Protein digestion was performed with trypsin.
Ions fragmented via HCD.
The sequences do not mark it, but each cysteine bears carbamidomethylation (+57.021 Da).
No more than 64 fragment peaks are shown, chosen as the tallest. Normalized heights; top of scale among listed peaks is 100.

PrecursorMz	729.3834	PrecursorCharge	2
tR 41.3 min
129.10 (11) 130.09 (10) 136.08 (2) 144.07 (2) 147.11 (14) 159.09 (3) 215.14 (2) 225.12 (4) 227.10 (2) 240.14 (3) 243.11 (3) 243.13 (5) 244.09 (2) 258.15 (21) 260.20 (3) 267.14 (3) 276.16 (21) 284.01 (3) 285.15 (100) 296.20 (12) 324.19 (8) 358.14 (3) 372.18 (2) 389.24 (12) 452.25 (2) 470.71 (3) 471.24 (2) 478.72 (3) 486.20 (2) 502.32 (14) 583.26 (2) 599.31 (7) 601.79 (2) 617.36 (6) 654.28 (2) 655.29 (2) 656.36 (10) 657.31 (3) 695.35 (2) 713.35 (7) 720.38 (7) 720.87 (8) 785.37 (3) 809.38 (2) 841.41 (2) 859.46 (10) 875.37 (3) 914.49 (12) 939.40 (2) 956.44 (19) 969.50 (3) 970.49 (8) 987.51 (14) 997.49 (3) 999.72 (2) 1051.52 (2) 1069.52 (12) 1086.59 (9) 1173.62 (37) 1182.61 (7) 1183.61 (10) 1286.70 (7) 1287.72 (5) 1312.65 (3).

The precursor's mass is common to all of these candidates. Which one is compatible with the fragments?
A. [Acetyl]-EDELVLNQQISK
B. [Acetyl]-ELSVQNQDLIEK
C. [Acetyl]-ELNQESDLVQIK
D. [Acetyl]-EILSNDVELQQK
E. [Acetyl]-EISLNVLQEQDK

(B)

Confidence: near certain
Labelled peaks: 129.10 is y1-H2O, 130.09 is y1-NH3, 144.07 is a1, 147.11 is y1, 215.14 is internal IE-CO, 225.12 is internal IE-H2O, 243.11 is internal QN, 243.13 is internal IE, 244.09 is internal QD, 258.15 is y2-H2O, 267.14 is b2-H2O, 276.16 is y2, 285.15 is b2, 358.14 is internal NQD, 372.18 is b3, 389.24 is y3, 471.24 is b4, 486.20 is internal QNQD, 502.32 is y4, 599.31 is b5, 617.36 is y5, 695.35 is b6-H2O, 713.35 is b6, 720.38 is precursor-H2O^2, 720.87 is precursor-NH3^2, 841.41 is b7, 859.46 is y7, 939.40 is b8-NH3, 956.44 is b8, 969.50 is y8-H2O, 970.49 is y8-NH3, 987.51 is y8, 1051.52 is b9-H2O, 1069.52 is b9, 1086.59 is y9, 1173.62 is y10, 1182.61 is b10, 1183.61 is b10 isotope, 1286.70 is y11